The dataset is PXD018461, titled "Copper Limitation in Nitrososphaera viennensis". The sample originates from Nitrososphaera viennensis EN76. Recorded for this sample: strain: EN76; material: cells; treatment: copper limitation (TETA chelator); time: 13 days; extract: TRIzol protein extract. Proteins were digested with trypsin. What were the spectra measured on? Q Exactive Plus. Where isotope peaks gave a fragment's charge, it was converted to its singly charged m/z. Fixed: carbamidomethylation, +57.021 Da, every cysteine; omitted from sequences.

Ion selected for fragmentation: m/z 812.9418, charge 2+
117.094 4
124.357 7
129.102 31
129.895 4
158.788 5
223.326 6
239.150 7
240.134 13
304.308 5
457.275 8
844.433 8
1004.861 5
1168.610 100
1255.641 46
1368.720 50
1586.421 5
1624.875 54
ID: KQLSPNIANIENQR (prob. 0.90)
Calculated mass: 1623.8693 Da | Mass error: -0.1 ppm | Explained intensity: 80% | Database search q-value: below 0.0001 | Species: Nitrososphaera viennensis | Observed mass: 1623.869 Da
Peak labels: 844.433 y7; 1168.610 y10; 1255.641 y11; 1368.720 y12; 457.275 b4; 239.150 b2-H2O; 240.134 b2-NH3; 1624.875 precursor